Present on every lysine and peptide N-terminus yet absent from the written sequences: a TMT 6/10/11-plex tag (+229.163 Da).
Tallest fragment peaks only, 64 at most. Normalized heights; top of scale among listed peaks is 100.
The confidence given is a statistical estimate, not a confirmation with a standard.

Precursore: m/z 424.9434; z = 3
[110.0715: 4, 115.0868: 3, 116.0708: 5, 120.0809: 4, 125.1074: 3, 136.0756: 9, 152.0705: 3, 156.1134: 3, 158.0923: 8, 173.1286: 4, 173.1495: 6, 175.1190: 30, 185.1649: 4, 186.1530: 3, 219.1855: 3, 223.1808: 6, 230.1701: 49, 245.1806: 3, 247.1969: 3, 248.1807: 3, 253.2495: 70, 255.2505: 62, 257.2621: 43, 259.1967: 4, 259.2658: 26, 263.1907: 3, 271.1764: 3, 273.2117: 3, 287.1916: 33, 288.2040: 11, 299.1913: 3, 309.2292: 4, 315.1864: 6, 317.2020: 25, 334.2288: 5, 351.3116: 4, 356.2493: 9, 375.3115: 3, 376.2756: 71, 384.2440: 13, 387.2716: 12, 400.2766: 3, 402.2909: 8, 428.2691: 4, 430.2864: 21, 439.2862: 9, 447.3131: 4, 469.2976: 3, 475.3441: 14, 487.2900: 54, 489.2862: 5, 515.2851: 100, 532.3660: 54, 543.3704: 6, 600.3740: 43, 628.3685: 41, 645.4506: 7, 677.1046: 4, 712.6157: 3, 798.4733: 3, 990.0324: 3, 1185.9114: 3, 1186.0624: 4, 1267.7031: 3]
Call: GPMLLGVK
Est. probability: 0.99
Modifications: only the fixed ones | Molecular formula: C53[13C]8H107N11[15N]2O13S | Theoretical neutral mass: 1271.8041 Da | Explained intensity: 51% | Bonds covered: 7 of 7 | Neutral mass: 1271.808 Da
Peak labels: 376.2756 = y1, 475.3441 = y2, 532.3660 = y3, 645.4506 = y4, 287.1916 = b1, 384.2440 = b2, 515.2851 = b3, 628.3685 = b4, 798.4733 = b6, 259.1967 = a1, 356.2493 = a2, 487.2900 = a3, 600.3740 = a4, 230.1701 = tag ion

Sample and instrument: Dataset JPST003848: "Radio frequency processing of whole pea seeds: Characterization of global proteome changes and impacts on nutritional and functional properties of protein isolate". The sample originates from Lathyrus oleraceus subsp. oleraceus. Conditions of this sample: material: seed protein isolate. Cleavage enzyme: trypsin. The instrument in this experiment was Q Exactive.